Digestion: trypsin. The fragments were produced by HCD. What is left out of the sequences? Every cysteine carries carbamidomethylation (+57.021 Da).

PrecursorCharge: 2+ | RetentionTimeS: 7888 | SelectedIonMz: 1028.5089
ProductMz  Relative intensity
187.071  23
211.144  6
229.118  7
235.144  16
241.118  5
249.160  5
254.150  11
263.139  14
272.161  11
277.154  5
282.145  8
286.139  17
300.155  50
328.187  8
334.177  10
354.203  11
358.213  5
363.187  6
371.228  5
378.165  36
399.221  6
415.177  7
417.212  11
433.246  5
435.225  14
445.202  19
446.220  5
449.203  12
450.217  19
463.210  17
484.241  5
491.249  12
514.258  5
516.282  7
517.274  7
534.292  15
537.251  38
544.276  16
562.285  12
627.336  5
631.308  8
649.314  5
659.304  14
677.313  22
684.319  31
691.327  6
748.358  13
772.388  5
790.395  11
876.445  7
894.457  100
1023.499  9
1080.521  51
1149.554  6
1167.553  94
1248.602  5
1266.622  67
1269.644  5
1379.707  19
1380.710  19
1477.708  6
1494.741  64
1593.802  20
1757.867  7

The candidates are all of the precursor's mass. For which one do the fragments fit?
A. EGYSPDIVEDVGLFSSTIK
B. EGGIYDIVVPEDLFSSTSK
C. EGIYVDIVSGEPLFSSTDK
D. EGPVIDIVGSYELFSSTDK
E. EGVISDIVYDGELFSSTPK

EGIYVDIVSGEPLFSSTDK (C).

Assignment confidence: 99%
Ions assigned: 187.071: b2, 211.144: int. PL, 229.118: int. DI, 235.144: int. YV-CO, 249.160: int. IY-CO, 263.139: int. YV, 272.161: a3, 277.154: int. IY, 282.145: b3-H2O, 300.155: b3, 328.187: int. VDI, 334.177: int. GIY, 358.213: int. PLF, 363.187: y3, 378.165: int. YVD, 433.246: int. GIYV, 435.225: int. LFSS, 450.217: y4, 491.249: int. IYVD, 534.292: a5, 537.251: y5, 544.276: b5-H2O, 562.285: b5, 659.304: b6-H2O, 677.313: b6, 684.319: y6, 772.388: b7-H2O, 790.395: b7, 876.445: y8-H2O, 894.457: y8, 1023.499: y9, 1080.521: y10, 1167.553: y11, 1248.602: y12-H2O, 1266.622: y12, 1379.707: y13, 1380.710: y13 13C, 1477.708: y14-NH3, 1494.741: y14, 1593.802: y15